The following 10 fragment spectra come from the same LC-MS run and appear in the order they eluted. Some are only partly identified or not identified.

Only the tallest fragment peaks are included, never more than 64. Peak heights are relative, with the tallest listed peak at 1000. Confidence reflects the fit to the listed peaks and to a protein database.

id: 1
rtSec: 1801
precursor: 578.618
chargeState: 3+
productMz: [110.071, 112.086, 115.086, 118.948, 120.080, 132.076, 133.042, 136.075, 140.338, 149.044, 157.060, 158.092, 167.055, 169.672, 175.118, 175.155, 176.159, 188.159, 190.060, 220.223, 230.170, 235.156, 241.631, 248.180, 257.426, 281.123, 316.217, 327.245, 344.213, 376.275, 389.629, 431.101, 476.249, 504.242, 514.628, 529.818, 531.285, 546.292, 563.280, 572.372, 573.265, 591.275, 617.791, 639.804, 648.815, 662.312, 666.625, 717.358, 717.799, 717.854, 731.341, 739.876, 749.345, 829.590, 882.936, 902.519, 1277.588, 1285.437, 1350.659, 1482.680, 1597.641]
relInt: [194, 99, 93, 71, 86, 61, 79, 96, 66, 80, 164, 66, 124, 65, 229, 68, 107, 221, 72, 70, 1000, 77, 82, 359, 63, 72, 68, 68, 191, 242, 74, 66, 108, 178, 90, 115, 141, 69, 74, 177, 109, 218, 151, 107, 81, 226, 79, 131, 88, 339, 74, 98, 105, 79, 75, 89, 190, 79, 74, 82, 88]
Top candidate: [TMT6plex]-NC[Carbamidomethyl]SASTS[Phospho]QGRK[TMT6plex] (0.50) or [TMT6plex]-NC[Carbamidomethyl]SAST[Phospho]SQGRK[TMT6plex] (0.40) or [TMT6plex]-NC[Carbamidomethyl]SAS[Phospho]TSQGRK[TMT6plex] (0.05)
The doubt is over which residue is modified.
Protein match: ADP-ribosylation factor-like protein 6-interacting protein 4 (ARL6IP4, Q66PJ3)
Position in protein: 35-45
Peaks accounted for for the leading candidate: 376.275 y1; 344.213 b1; 504.242 b2; 591.275 b3; 662.312 b4; 749.345 b5; 572.372 y3-NH3; 573.265 b3-H2O; 316.217 a1; 476.249 a2; 563.280 a3; 112.086 R-NH3 immonium; 133.042 C(cam) immonium; 230.170 tag ion

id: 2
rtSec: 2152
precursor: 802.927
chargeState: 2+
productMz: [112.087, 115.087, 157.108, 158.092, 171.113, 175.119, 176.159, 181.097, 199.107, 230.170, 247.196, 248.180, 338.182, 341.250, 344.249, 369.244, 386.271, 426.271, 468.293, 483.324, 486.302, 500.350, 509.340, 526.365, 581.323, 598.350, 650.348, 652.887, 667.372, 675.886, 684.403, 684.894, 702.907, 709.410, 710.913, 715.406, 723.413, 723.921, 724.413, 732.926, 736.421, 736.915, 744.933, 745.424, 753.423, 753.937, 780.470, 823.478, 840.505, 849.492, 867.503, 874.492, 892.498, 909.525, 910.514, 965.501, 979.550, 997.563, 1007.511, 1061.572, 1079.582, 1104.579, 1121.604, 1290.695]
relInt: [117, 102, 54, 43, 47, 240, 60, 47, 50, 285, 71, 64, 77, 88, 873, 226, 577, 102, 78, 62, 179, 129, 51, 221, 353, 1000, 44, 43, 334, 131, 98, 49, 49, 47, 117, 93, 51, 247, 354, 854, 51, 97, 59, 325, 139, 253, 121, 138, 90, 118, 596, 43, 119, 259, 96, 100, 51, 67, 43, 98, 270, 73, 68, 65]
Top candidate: [TMT6plex]-RPDS[Phospho]PTRPTLR (0.99)
Theoretical neutral mass: 1603.8398 Da
Protein match: [F-actin]-monooxygenase MICAL3 (MICAL3, Q7RTP6)
Position in protein: 1646-1656
Peaks accounted for: 175.119 y1; 486.302 y4; 840.505 y7; 1007.511 y8; 386.271 b1; 483.324 b2; 598.350 b3; 157.108 y1-H2O; 158.092 y1-NH3; 468.293 y4-H2O; 823.478 y7-NH3; 909.525 y8-H3PO4; 1121.604 y10-H3PO4; 581.323 b3-NH3; 667.372 b4-H3PO4; 753.937 p-H3PO4++; 112.087 R-NH3 immonium; 230.170 tag ion

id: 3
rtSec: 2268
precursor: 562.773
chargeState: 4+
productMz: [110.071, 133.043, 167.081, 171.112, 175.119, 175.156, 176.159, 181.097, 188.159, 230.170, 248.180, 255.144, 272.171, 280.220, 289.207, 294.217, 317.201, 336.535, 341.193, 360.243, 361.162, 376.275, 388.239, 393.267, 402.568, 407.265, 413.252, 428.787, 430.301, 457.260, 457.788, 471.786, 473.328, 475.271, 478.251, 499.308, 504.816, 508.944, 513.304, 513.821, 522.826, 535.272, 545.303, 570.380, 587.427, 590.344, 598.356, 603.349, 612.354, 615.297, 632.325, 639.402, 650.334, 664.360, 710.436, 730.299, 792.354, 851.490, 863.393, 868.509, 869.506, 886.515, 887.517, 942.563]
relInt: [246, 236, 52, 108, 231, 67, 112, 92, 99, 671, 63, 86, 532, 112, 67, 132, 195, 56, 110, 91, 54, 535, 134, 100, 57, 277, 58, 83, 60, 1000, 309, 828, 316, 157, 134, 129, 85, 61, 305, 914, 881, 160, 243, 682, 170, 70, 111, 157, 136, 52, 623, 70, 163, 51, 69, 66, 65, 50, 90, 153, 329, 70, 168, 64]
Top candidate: [TMT6plex]-K[TMT6plex]PEEM[Oxidation]PTAC[Carbamidomethyl]PGHS[Phospho]PR (0.99)
Theoretical neutral mass: 2247.0583 Da
Protein match: SWI/SNF-related matrix-associated actin-dependent regulator of chromatin subfamily A-like protein 1 (SMARCAL1, Q9NZC9)
Position in protein: 100-114
Peaks accounted for: 175.119 y1; 272.171 y2; 730.299 y6; 587.427 b1; 294.217 b1++; 407.265 b3++; 942.563 b4; 471.786 b4++; 545.303 b5++; 255.144 y2-NH3; 341.193 y3-H3PO4; 478.251 y4-H3PO4; 535.272 y5-H3PO4; 632.325 y6-H3PO4; 792.354 y7-H3PO4; 863.393 y8-H3PO4; 110.071 H immonium; 133.043 C(cam) immonium; 230.170 tag ion

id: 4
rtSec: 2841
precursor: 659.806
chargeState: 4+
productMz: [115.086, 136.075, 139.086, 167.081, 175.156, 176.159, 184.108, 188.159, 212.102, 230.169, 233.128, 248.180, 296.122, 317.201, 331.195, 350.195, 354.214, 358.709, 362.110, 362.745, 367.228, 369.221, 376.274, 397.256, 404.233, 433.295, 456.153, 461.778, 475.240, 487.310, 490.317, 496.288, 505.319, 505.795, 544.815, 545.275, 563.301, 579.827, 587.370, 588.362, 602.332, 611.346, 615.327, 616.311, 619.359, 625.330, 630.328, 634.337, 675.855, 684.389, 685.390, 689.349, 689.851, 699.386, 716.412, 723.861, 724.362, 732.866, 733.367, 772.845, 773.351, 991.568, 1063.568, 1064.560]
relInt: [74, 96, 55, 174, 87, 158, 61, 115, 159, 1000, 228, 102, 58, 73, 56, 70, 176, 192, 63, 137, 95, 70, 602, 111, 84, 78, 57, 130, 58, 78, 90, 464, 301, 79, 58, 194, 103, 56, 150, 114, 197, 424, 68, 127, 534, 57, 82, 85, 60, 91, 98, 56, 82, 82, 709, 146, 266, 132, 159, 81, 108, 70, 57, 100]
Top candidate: [TMT6plex]-HK[TMT6plex]S[Phospho]ES[Phospho]PC[Carbamidomethyl]ESPYPNEK[TMT6plex] (0.98)
Theoretical neutral mass: 2635.1999 Da
Protein match: THO complex subunit 2 (THOC2, Q8NI27)
Position in protein: 1512-1526
Peaks accounted for: 376.274 y1; 505.319 y2; 619.359 y3; 716.412 y4; 358.709 y4++; 367.228 b1; 362.745 b2++; 487.310 y2-H2O; 602.332 y3-NH3; 699.386 y4-NH3; 350.195 y4-NH3++; 397.256 b3-H3PO4++; 461.778 b4-H3PO4++; 545.275 b5-H3PO4++; 136.075 Y immonium; 230.169 tag ion

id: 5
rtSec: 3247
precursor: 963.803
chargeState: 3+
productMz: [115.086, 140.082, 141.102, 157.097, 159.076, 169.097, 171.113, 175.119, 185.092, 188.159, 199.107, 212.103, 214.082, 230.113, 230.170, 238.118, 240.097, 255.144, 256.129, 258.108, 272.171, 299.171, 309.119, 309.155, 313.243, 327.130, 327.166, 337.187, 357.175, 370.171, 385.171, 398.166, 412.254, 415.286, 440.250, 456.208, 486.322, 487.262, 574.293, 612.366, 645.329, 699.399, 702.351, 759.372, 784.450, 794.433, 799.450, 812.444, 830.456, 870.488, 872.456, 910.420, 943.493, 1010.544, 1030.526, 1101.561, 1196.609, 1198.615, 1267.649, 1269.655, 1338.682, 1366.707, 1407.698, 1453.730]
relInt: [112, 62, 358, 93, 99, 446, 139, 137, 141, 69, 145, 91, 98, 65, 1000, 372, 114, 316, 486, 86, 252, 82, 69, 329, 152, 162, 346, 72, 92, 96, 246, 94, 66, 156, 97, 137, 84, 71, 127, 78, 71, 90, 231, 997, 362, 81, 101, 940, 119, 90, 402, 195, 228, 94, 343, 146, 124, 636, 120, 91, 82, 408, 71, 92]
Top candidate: [Acetyl]-ASGS[Phospho]AGK[TMT6plex]PTGEAASPAPASAIGGASSQPR (0.90) or [Acetyl]-AS[Phospho]GSAGK[TMT6plex]PTGEAASPAPASAIGGASSQPR (0.10)
The doubt is over which residue is modified.
Theoretical neutral mass: 2888.3868 Da
Protein match: Talin rod domain-containing protein 1 (TLNRD1, Q9H1K6)
Position in protein: 2-30
Peaks accounted for for the leading candidate: 175.119 y1; 272.171 y2; 487.262 y4; 574.293 y5; 645.329 y6; 702.351 y7; 759.372 y8; 872.456 y9; 943.493 y10; 1030.526 y11; 1101.561 y12; 1198.615 y13; 1269.655 y14; 1366.707 y15; 1453.730 y16; 258.108 b3; 910.420 b7; 255.144 y2-NH3; 240.097 b3-H2O; 327.130 b4-H3PO4; 398.166 b5-H3PO4; 812.444 b7-H3PO4; 1010.544 b9-H3PO4; 1196.609 b11-H3PO4; 1267.649 b12-H3PO4; 1338.682 b13-H3PO4; 230.113 a3; 141.102 internal PA-CO; 157.097 internal SP-CO; 159.076 internal TG; 169.097 internal PA; 171.113 internal IG; 185.092 internal SP; 199.107 internal PT; 238.118 internal PTG-H2O; 256.129 internal PTG; 299.171 internal AIGG; 327.166 internal AASP; 337.187 internal PAPA; 385.171 internal PTGE; 415.286 internal GK[TMT6plex]; 440.250 internal PASAI; 456.208 internal PTGEA; 486.322 internal AGK[TMT6plex]; 230.170 tag ion

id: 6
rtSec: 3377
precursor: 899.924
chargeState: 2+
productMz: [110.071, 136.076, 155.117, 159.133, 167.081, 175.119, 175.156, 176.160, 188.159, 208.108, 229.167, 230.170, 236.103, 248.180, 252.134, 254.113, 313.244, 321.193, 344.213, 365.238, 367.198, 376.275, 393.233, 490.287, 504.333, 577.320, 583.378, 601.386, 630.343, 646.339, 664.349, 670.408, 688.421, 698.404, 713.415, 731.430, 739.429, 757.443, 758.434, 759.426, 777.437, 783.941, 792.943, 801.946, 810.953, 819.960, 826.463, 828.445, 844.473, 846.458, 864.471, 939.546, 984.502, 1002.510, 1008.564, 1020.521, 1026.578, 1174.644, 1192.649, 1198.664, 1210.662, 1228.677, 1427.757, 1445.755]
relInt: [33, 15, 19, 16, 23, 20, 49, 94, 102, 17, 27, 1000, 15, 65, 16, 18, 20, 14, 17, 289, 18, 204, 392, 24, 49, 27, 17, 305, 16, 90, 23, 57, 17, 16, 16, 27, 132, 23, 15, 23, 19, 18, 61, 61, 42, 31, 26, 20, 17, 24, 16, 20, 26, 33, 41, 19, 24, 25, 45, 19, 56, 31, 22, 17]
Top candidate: [TMT6plex]-YPSSIS[Phospho]S[Phospho]SPQK[TMT6plex] (0.35) or [TMT6plex]-YPSSIS[Phospho]SS[Phospho]PQK[TMT6plex] (0.30) or [TMT6plex]-YPSSISS[Phospho]S[Phospho]PQK[TMT6plex] (0.15) or [TMT6plex]-YPSS[Phospho]ISSS[Phospho]PQK[TMT6plex] (0.10)
The doubt is over which residue is modified.
Protein match: Ubiquitin-associated protein 2-like (UBAP2L, Q14157)
Position in protein: 602-612
Peaks accounted for for the leading candidate: 376.275 y1; 504.333 y2; 601.386 y3; 688.421 y4; 393.233 b1; 490.287 b2; 577.320 b3; 664.349 b4; 777.437 b5; 583.378 y3-H2O; 670.408 y4-H2O; 757.443 y5-H3PO4; 646.339 b4-H2O; 759.426 b5-H2O; 846.458 b6-H3PO4; 365.238 a1; 136.076 Y immonium; 230.170 tag ion

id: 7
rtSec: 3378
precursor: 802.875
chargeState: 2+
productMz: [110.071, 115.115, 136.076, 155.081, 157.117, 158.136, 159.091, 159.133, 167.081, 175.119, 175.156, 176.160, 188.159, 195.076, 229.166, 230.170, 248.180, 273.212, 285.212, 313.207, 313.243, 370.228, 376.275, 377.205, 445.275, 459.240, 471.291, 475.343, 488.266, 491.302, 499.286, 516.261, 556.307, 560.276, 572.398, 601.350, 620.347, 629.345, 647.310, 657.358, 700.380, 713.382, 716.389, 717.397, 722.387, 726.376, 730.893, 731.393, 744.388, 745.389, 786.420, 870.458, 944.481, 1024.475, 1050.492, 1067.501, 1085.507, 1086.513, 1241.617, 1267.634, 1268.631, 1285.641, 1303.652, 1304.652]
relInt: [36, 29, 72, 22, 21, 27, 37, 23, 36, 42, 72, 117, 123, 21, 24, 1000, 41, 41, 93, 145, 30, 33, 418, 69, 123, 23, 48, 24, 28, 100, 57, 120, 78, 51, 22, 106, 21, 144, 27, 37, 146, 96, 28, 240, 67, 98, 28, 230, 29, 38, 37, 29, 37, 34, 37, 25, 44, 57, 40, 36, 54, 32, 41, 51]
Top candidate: [TMT6plex]-M[Oxidation]WGTS[Phospho]PEDK[TMT6plex] (0.85) or [TMT6plex]-M[Oxidation]WGT[Phospho]SPEDK[TMT6plex] (0.10)
The doubt is over which residue is modified.
Theoretical neutral mass: 1603.7359 Da
Protein match: mRNA (2'-O-methyladenosine-N(6)-)-methyltransferase (PCIF1, Q9H4Z3)
Position in protein: 155-163
Peaks accounted for for the leading candidate: 376.275 y1; 491.302 y2; 620.347 y3; 717.397 y4; 377.205 b1; 786.420 y5-H3PO4; 944.481 y7-H3PO4; 499.286 b2-CH4SO; 556.307 b3-CH4SO; 657.358 b4-CH4SO; 159.091 W immonium; 230.170 tag ion

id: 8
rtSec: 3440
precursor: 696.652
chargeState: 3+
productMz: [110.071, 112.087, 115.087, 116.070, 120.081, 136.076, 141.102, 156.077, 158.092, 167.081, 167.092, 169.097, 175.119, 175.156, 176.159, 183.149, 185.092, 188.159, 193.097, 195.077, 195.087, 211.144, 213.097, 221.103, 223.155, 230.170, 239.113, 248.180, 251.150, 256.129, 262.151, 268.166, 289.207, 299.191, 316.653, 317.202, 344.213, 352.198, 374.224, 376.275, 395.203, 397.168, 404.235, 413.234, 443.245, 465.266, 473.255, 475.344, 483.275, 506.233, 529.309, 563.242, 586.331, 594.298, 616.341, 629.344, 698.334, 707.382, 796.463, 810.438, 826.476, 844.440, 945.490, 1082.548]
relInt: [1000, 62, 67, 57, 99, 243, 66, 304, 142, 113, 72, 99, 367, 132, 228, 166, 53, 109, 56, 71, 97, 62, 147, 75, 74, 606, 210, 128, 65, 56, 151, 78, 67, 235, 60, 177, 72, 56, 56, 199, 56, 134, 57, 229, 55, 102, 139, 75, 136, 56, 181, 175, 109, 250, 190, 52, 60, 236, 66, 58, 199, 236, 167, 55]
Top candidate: [TMT6plex]-S[Phospho]PSPFT[Phospho]HTHLAQGYR (0.65) or [TMT6plex]-S[Phospho]PS[Phospho]PFTHTHLAQGYR (0.20) or [TMT6plex]-SPS[Phospho]PFT[Phospho]HTHLAQGYR (0.10)
The doubt is over which residue is modified.
Protein match: Breast cancer type 1 susceptibility protein (BRCA1, P38398)
Position in protein: 1189-1203
Peaks accounted for for the leading candidate: 175.119 y1; 395.203 y3; 594.298 y5; 707.382 y6; 844.440 y7; 945.490 y8; 1082.548 y9; 397.168 b1; 158.092 y1-NH3; 506.233 y4-NH3; 483.275 b3-H3PO4; 563.242 b3-H2O; 352.198 internal THL; 110.071 H immonium; 112.087 R-NH3 immonium; 120.081 F immonium; 136.076 Y immonium; 230.170 tag ion

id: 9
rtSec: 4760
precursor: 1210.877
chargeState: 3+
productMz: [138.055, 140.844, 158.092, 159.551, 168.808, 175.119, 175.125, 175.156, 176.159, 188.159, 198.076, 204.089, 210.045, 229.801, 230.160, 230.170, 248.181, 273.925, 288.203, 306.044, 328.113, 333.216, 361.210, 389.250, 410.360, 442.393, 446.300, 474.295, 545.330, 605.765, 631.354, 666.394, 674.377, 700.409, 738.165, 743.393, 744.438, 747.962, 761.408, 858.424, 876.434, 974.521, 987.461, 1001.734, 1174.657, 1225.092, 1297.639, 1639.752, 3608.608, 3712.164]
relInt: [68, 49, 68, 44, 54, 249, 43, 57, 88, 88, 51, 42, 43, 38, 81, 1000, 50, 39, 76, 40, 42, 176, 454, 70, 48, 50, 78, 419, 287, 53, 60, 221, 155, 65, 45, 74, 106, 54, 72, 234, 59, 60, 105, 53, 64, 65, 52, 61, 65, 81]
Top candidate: [TMT6plex]-MLAESDES[Phospho]GDEESVS[Phospho]QTDK[TMT6plex]TELQNTLR (0.30) or [TMT6plex]-MLAESDES[Phospho]GDEES[Phospho]VSQTDK[TMT6plex]TELQNTLR (0.25) or [TMT6plex]-MLAESDES[Phospho]GDEESVSQT[Phospho]DK[TMT6plex]TELQNTLR (0.20) or [TMT6plex]-MLAESDESGDEES[Phospho]VS[Phospho]QTDK[TMT6plex]TELQNTLR (0.10) or none of these (0.15)
The doubt is over which residue is modified.
Protein match: Oxysterol-binding protein 1 (OSBP, P22059)
Position in protein: 186-212
Peaks accounted for for the leading candidate: 175.119 y1; 288.203 y2; 389.250 y3; 631.354 y5; 744.438 y6; 974.521 y8; 666.394 y9++; 361.210 b1; 474.295 b2; 545.330 b3; 674.377 b4; 761.408 b5; 876.434 b6; 158.092 y1-NH3; 743.393 b5-H2O; 858.424 b6-H2O; 987.461 b7-H2O; 333.216 a1; 446.300 a2; 230.170 tag ion

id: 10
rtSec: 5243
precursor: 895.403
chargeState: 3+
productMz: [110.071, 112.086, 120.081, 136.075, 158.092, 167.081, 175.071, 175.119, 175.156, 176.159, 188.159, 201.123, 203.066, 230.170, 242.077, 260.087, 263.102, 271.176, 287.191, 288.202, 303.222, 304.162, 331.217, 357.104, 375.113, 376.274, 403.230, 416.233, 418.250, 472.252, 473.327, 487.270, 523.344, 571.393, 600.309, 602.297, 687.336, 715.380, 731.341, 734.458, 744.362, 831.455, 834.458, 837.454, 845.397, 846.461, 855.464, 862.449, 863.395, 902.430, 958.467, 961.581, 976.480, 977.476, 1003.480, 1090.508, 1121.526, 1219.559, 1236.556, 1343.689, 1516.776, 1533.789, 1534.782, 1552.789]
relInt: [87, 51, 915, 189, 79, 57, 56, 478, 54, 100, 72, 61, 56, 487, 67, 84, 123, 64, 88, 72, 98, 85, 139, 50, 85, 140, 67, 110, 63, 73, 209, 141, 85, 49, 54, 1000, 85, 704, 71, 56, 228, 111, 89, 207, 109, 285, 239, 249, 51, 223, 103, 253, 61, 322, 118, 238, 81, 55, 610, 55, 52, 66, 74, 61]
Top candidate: [TMT6plex]-GEADLFDSGDIFSTGTGSQS[Phospho]VER (0.95)
Theoretical neutral mass: 2683.1853 Da
Peaks accounted for: 175.119 y1; 304.162 y2; 403.230 y3; 287.191 b1; 416.233 b2; 487.270 b3; 602.297 b4; 715.380 b5; 862.449 b6; 977.476 b7; 1121.526 b9; 1236.556 b10; 158.092 y1-NH3; 472.252 y4-H3PO4; 600.309 y5-H3PO4; 687.336 y6-H3PO4; 744.362 y7-H3PO4; 902.430 y9-H3PO4; 1003.480 y10-H3PO4; 1090.508 y11-H3PO4; 834.458 a6; 175.071 internal DS-CO; 203.066 internal DS; 242.077 internal DSG-H2O; 260.087 internal DSG; 263.102 internal FD; 375.113 internal DSGD; 112.086 R-NH3 immonium; 120.081 F immonium; 230.170 tag ion

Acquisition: The biological material was derived from Homo sapiens. Sample conditions: strain: KKU-100; material: biliary tract cancer cells; extract: IMAC phosphopeptide enrichment. The digestion used trypsin. Instrument for these spectra: Q Exactive.